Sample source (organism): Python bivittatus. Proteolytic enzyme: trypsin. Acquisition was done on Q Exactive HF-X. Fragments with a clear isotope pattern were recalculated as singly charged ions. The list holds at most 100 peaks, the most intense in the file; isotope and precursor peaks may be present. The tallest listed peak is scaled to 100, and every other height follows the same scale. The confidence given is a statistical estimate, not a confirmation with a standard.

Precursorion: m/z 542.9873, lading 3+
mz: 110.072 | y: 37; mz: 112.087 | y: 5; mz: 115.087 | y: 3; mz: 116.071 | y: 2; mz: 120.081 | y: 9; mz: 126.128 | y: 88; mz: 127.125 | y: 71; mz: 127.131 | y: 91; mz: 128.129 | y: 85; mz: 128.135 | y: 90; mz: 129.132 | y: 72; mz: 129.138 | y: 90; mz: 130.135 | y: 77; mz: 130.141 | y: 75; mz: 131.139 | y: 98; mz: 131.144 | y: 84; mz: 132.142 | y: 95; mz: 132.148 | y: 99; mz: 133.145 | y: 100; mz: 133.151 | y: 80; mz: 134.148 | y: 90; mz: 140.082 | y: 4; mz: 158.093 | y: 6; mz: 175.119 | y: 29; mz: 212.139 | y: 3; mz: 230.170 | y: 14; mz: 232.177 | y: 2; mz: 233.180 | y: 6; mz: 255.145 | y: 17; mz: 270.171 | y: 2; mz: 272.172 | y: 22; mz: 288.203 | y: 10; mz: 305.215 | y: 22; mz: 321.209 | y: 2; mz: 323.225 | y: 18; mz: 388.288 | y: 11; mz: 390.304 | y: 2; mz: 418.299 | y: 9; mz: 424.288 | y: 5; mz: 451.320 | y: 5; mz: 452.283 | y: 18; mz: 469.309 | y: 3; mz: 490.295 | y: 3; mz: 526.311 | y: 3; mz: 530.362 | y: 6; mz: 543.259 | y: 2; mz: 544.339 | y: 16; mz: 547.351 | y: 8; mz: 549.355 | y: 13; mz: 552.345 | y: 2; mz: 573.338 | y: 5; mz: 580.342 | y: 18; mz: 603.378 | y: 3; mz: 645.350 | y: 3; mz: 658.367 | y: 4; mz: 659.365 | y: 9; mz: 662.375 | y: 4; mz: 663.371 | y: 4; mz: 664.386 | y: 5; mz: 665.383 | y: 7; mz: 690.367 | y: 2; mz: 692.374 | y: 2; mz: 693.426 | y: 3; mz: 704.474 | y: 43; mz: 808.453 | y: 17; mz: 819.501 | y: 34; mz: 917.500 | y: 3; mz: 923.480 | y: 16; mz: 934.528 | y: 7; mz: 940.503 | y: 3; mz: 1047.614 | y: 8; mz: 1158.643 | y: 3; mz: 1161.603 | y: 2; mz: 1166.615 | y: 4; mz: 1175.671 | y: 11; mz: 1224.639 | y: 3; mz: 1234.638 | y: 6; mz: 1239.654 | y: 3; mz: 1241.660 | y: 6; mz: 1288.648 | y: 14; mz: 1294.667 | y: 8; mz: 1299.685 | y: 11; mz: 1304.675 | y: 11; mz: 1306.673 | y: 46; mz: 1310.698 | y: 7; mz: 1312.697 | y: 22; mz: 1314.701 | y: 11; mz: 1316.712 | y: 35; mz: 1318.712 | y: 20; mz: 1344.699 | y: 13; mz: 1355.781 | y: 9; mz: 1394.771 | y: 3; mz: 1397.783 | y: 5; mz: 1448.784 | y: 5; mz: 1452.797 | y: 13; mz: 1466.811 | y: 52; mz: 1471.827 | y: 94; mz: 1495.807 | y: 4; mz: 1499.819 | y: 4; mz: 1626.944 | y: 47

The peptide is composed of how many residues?
Peptide length = 8 residues.

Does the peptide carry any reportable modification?
Yes, a TMTpro tag on the N-terminus and a TMTpro tag on K6.

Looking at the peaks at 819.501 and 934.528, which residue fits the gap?
The gap is 115.027, which matches aspartate (D), residue mass 115.027.

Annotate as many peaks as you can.
y1 +R = 175.119 | y2 +P = 272.172 | y3 +K(tmtpro) = 704.474 | y4 +D = 819.501 | y5 +D = 934.528 | y6 +I = 1047.614 | y7 +Q = 1175.671 | b1 +(tmtpro)-F = 452.283 | b2 +Q = 580.342 | b3 +I = 693.426 | b4 +D = 808.453 | b5 +D = 923.480 | b6 +K(tmtpro) = 1355.781 | y1-NH3 = 158.093 | y2-NH3 = 255.145 | y5-NH3 = 917.500 | y7-NH3 = 1158.643 | a1 = 424.288 | a2 = 552.345 | parent = 1626.944 | immonium R-NH3 = 112.087 | immonium F = 120.081 | cleaved tag = 305.215 | reporter = 126.128 | reporter = 127.125 | reporter = 127.131 | reporter = 128.129 | reporter = 128.135 | reporter = 129.132 | reporter = 129.138 | reporter = 130.135 | reporter = 130.141 | reporter = 131.139 | reporter = 131.144 | reporter = 132.142 | reporter = 132.148 | reporter = 133.145 | reporter = 133.151 | reporter = 134.148

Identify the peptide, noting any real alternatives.
(tmtpro)-FQIDDK(tmtpro)PR
Confidence: very high

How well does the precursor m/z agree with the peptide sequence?
With a calculated m/z of 542.9868, the error comes to +0.9 ppm.

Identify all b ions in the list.
b1, b2, b3, b4, b5 and b6.

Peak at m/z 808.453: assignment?
You are looking at b4 at m/z 808.453, which corresponds to the first 4 residues (FQID), charge 1+.